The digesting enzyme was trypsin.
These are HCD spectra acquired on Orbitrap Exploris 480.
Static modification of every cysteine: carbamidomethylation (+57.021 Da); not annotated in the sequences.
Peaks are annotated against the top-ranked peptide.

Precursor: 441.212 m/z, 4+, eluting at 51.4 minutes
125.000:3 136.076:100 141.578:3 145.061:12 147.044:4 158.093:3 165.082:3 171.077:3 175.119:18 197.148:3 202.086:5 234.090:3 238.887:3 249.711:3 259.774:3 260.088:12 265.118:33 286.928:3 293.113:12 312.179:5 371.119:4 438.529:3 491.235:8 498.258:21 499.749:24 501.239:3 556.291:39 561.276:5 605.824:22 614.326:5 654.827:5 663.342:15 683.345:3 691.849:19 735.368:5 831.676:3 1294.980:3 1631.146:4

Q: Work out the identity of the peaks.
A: 175.12 = y1 +R, 312.18 = y2 +H, 498.26 = y3 +W, 499.75 = y7^2+, 556.29 = y8^2+ +L, 605.82 = y9^2+ +V, 663.34 = y10^2+ +D, 691.85 = y11^2+ +G, 735.37 = y12^2+ +S, 293.11 = b2 +YE, 158.09 = y1-17, 491.24 = y7-17^2+, 654.83 = y10-17^2+, 265.12 = a2, 145.06 = int SG, 260.09 = int SGD, 501.24 = int QRTD, 136.08 = Imm-Y

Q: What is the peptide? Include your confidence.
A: YESGDVLQRTDWHR
Confidence: near certain